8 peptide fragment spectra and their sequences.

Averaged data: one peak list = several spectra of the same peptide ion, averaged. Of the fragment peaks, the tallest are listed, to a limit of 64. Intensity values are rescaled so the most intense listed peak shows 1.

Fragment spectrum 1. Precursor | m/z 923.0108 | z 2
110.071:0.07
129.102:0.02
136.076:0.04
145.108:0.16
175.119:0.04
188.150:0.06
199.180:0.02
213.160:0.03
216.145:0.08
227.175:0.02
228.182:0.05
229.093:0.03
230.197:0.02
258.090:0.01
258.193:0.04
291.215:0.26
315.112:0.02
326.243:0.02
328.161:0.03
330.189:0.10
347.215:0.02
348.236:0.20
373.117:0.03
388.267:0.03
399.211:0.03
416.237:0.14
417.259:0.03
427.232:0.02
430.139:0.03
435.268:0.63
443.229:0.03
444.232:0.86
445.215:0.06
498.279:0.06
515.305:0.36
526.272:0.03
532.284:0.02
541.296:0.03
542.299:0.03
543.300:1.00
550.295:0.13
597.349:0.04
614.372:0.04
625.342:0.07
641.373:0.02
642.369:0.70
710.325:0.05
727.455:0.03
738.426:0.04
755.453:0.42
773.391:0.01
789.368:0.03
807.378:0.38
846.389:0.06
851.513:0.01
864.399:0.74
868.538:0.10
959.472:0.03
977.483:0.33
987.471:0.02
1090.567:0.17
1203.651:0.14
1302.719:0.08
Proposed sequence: (itraq4)-ANNVVLLLGPC(cam)DSGK(itraq4), probability 99%
Calculated mass: 1844.0070 Da
Assigned peaks: 145.108 = whole tag | 188.150 = a1 | 199.180 = int LL-CO | 213.160 = int VL | 216.145 = b1 | 227.175 = int LL | 229.093 = int NN | 258.090 = int PC(cam) | 291.215 = y1 | 315.112 = int GPC(cam) | 326.243 = int VLL | 328.161 = int NNV | 330.189 = b2 | 348.236 = y2 | 373.117 = int PC(cam)D | 416.237 = a3 | 417.259 = y3-H2O | 427.232 = int NNVV | 430.139 = int GPC(cam)D | 435.268 = y3 | 444.232 = b3 | 515.305 = a4 | 526.272 = b4-NH3 | 532.284 = y4-H2O | 543.300 = b4 | 550.295 = y4 | 614.372 = a5 | 625.342 = b5-NH3 | 642.369 = b5 | 710.325 = y5 | 727.455 = a6 | 738.426 = b6-NH3 | 755.453 = b6 | 789.368 = y6-H2O | 807.378 = y6 | 846.389 = y7-H2O | 851.513 = b7-NH3 | 864.399 = y7 | 868.538 = b7 | 959.472 = y8-H2O | 977.483 = y8 | 1090.567 = y9 | 1203.651 = y10 | 1302.719 = y11

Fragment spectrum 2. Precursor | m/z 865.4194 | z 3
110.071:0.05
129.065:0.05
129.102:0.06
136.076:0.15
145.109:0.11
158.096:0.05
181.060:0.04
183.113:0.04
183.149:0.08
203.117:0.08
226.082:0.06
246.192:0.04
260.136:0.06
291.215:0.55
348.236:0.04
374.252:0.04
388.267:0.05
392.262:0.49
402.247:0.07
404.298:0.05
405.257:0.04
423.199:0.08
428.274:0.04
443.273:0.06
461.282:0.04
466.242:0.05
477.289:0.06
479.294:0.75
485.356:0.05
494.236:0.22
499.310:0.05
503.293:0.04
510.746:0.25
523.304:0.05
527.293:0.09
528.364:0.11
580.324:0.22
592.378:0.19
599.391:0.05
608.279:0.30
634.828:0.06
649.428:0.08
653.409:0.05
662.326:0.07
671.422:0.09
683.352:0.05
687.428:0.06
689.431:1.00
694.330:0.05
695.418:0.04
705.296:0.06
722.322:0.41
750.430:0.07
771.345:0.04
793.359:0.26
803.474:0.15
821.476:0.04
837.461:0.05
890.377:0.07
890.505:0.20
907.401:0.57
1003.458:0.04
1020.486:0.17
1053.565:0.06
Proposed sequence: (itraq4)-DYANNANIFMNEYSNPLSTK(itraq4), probability 99%
Calculated mass: 2593.2362 Da
Assigned peaks: 136.076 = immonium Y | 145.109 = whole tag | 260.136 = b1 | 291.215 = y1 | 374.252 = y2-H2O | 392.262 = y2 | 423.199 = b2 | 461.282 = y3-H2O | 466.242 = a3 | 479.294 = y3 | 494.236 = b3 | 527.293 = y8++ | 592.378 = y4 | 608.279 = b4 | 671.422 = y5-H2O | 689.431 = y5 | 694.330 = a5 | 705.296 = b5-NH3 | 722.322 = b5 | 793.359 = b6 | 803.474 = y6 | 890.377 = b7-NH3 | 890.505 = y7 | 907.401 = b7 | 1003.458 = b8-NH3 | 1020.486 = b8 | 1053.565 = y8

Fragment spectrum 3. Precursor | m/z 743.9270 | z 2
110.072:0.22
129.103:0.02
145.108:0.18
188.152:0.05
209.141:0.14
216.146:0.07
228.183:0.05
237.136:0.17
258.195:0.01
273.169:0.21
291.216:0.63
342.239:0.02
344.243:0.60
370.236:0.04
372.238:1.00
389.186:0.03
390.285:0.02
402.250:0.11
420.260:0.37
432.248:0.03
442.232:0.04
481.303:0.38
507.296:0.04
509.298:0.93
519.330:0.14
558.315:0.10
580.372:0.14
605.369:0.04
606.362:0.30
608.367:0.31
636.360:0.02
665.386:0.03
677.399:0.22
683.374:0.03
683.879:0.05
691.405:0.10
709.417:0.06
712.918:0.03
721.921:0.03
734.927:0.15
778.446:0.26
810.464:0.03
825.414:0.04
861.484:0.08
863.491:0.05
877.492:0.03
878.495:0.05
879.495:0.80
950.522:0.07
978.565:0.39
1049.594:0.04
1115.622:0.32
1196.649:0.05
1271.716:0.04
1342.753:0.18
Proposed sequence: (itraq4)-AGVHVTTASVEK(itraq4), probability 99%
Calculated mass: 1485.8395 Da
Assigned peaks: 110.072 = immonium H | 145.108 = whole tag | 188.152 = a1 | 209.141 = int VH-CO | 216.146 = b1 | 237.136 = int VH | 273.169 = b2 | 291.216 = y1 | 344.243 = a3 | 372.238 = b3 | 402.250 = y2-H2O | 420.260 = y2 | 432.248 = b8-H2O++ | 481.303 = a4 | 509.298 = b4 | 519.330 = y3 | 558.315 = y9++ | 580.372 = a5 | 606.362 = y4 | 608.367 = b5 | 636.360 = y11++ | 677.399 = y5 | 691.405 = b6-H2O | 709.417 = b6 | 734.927 = prec-H2O++ | 778.446 = y6 | 810.464 = b7 | 861.484 = y7-H2O | 863.491 = b8-H2O | 879.495 = y7 | 950.522 = b9-H2O | 978.565 = y8 | 1049.594 = b10-H2O | 1115.622 = y9 | 1196.649 = b11 | 1271.716 = y11

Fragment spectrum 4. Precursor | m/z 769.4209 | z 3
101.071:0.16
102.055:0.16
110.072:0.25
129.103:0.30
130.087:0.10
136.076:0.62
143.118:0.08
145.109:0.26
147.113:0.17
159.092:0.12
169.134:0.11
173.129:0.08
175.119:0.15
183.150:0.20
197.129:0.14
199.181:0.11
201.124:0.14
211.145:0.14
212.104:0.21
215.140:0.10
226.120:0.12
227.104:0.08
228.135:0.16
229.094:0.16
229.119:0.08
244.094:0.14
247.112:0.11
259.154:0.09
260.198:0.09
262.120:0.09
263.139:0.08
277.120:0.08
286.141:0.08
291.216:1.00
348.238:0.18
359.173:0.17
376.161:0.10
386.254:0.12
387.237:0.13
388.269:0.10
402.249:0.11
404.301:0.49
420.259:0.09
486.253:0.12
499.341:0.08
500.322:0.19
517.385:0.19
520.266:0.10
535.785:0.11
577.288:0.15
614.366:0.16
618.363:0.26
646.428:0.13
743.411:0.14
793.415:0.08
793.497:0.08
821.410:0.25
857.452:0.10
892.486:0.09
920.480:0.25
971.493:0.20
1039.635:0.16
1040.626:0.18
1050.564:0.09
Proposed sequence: (itraq4)-ELLNENNVESLNFEIIK(itraq4), probability 99%
Calculated mass: 2305.2409 Da
Assigned peaks: 102.055 = immonium E | 145.109 = whole tag | 291.216 = y1 | 387.237 = b2 | 404.301 = y2 | 500.322 = b3 | 517.385 = y3 | 614.366 = b4 | 646.428 = y4 | 743.411 = b5 | 793.497 = y5 | 857.452 = b6 | 971.493 = b7

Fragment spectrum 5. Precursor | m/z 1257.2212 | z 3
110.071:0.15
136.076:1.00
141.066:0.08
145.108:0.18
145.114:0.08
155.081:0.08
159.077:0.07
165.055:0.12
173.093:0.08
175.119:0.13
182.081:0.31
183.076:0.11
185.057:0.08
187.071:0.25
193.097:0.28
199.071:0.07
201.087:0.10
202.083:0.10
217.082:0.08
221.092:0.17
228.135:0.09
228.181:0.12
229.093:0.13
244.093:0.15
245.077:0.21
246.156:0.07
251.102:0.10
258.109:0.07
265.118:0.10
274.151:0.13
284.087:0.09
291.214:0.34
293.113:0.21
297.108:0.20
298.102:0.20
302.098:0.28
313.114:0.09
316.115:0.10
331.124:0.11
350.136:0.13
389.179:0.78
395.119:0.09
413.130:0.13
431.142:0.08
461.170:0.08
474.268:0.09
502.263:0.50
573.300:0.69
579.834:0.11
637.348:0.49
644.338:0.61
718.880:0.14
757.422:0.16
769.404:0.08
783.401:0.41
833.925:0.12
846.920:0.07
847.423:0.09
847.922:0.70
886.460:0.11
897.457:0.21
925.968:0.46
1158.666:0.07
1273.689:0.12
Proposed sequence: (itraq4)-EDLAALEK(itraq4)DYEEVGIESNEAEGEDEGYEADY, probability 99%
Calculated mass: 3768.6418 Da
Assigned peaks: 136.076 = immonium Y | 145.108 = whole tag | 159.077 = int EG-CO | 173.093 = int EA-CO | 182.081 = y1 | 183.076 = int EA-H2O | 187.071 = int EG | 193.097 = int GY-CO | 199.071 = int ES-H2O | 201.087 = int EA | 202.083 = int SN | 217.082 = int ES | 221.092 = int GY | 244.093 = int NE | 245.077 = int ED | 246.156 = a1 | 258.109 = int AEG | 265.118 = int YE-CO | 274.151 = b1 | 284.087 = int GED-H2O | 293.113 = int YE | 297.108 = y2 | 298.102 = int EGE-H2O | 302.098 = int GED | 313.114 = int ESN-H2O | 316.115 = int EGE | 331.124 = int ESN | 350.136 = y3-H2O | 389.179 = b2 | 431.142 = int EGED | 474.268 = a3 | 502.263 = b3 | 573.300 = b4 | 579.834 = b8++ | 637.348 = b9++ | 644.338 = b5 | 718.880 = b10++ | 757.422 = b6 | 783.401 = b11++ | 847.922 = b12++ | 886.460 = b7 | 897.457 = b13++ | 925.968 = b14++ | 1158.666 = b8 | 1273.689 = b9

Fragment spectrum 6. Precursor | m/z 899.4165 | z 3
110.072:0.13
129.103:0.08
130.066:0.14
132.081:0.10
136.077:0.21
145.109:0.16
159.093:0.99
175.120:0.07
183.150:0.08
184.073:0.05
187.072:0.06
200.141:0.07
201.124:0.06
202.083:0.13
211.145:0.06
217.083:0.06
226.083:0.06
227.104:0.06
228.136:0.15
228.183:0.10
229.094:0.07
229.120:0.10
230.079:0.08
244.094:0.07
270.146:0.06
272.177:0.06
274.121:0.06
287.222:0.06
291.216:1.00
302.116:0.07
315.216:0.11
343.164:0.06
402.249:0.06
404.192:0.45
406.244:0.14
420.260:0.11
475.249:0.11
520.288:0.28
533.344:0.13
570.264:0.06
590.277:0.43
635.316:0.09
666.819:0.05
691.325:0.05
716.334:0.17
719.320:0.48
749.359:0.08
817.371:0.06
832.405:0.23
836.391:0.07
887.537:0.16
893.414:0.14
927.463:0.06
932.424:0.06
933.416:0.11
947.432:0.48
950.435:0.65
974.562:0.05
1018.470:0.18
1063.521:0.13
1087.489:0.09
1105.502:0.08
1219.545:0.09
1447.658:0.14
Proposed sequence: (itraq4)-GIC(cam)DELDASNLDWLGGSNDNDK(itraq4), probability 99%
Calculated mass: 2695.2275 Da
Assigned peaks: 145.109 = whole tag | 159.093 = immonium W | 184.073 = int SN-H2O | 187.072 = int DA | 200.141 = int NL-CO | 201.124 = int LD-CO | 202.083 = int SN | 228.136 = int NL | 229.120 = int LD | 230.079 = int ND | 274.121 = int IC(cam) | 287.222 = a2 | 291.216 = y1 | 302.116 = int DW | 315.216 = b2 | 343.164 = int NLD | 406.244 = y2 | 475.249 = b3 | 520.288 = y3 | 590.277 = b4 | 635.316 = y4 | 691.325 = a5 | 719.320 = b5 | 749.359 = y5 | 832.405 = b6 | 836.391 = y6 | 893.414 = y7 | 932.424 = y8-H2O | 933.416 = y8-NH3 | 947.432 = b7 | 950.435 = y8 | 1018.470 = b8 | 1063.521 = y9 | 1087.489 = b9-H2O | 1105.502 = b9 | 1219.545 = b10 | 1447.658 = b12

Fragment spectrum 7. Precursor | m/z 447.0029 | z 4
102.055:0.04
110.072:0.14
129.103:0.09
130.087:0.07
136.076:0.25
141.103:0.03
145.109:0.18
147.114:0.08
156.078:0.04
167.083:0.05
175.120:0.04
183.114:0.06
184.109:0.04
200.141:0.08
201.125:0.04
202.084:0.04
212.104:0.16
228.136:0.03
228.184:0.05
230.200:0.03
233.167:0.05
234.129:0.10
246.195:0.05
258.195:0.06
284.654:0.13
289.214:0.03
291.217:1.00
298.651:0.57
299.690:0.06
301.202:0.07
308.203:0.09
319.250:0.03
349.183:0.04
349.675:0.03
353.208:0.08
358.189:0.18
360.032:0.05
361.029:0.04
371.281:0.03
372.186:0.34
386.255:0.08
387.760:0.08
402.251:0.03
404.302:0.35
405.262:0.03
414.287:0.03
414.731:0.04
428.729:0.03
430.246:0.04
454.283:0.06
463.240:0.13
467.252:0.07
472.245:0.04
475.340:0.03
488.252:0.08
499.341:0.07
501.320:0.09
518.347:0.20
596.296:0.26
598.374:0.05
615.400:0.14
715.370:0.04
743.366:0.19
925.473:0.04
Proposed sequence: (itraq4)-AHNEFISNLPNIK(itraq4), probability 99%
Calculated mass: 1783.9825 Da
Assigned peaks: 102.055 = immonium E | 110.072 = immonium H | 145.109 = whole tag | 183.114 = int IS-H2O | 184.109 = int PN-CO | 200.141 = int NL-CO | 201.125 = int IS | 202.084 = int SN | 212.104 = int PN | 228.136 = int NL | 234.129 = b3++ | 291.217 = y1 | 298.651 = b4++ | 299.690 = y4-NH3++ | 308.203 = y4++ | 353.208 = b2 | 372.186 = b5++ | 404.302 = y2 | 428.729 = b6++ | 463.240 = b7-H2O++ | 467.252 = b3 | 472.245 = b7++ | 501.320 = y3-NH3 | 518.347 = y3 | 596.296 = b4 | 598.374 = y4-NH3 | 615.400 = y4 | 715.370 = a5 | 743.366 = b5 | 925.473 = b7-H2O

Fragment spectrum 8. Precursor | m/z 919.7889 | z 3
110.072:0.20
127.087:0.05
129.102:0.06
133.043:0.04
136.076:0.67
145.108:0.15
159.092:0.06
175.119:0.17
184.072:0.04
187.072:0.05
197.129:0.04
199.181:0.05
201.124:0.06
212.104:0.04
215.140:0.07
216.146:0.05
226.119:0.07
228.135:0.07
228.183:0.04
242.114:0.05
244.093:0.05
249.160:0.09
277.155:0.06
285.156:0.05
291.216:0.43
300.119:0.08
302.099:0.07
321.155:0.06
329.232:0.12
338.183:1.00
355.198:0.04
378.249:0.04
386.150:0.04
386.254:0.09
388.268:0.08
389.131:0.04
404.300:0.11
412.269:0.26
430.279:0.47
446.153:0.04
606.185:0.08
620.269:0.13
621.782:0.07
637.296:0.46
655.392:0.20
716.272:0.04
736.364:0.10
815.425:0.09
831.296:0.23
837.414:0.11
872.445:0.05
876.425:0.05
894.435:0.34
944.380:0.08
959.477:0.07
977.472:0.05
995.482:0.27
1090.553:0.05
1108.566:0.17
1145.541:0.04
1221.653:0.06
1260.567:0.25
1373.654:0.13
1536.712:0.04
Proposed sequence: (itraq4)-ALTPQC(cam)GSGEDLYILTGTVPSDYR, probability 99%
Calculated mass: 2756.3449 Da
Assigned peaks: 133.043 = immonium C(cam) | 136.076 = immonium Y | 145.108 = whole tag | 175.119 = y1 | 187.072 = int GE | 197.129 = int VP | 201.124 = int TV | 215.140 = int LT | 216.146 = b1 | 226.119 = int PQ | 249.160 = int LY-CO | 277.155 = int LY | 300.119 = int PSD | 302.099 = int GED | 321.155 = y2-NH3 | 329.232 = b2 | 338.183 = y2 | 355.198 = int GTVP | 386.150 = int PQC(cam) | 389.131 = int SGED | 412.269 = b3-H2O | 430.279 = b3 | 620.269 = y5-NH3 | 637.296 = y5 | 655.392 = b5 | 736.364 = y6 | 815.425 = b6 | 837.414 = y7 | 872.445 = b7 | 876.425 = y8-H2O | 894.435 = y8 | 959.477 = b8 | 977.472 = y9-H2O | 995.482 = y9 | 1090.553 = y10-H2O | 1108.566 = y10 | 1145.541 = b10 | 1221.653 = y11 | 1260.567 = b11 | 1373.654 = b12 | 1536.712 = b13

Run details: Sampled organism(s): Plasmodium falciparum. The fragments were produced by HCD.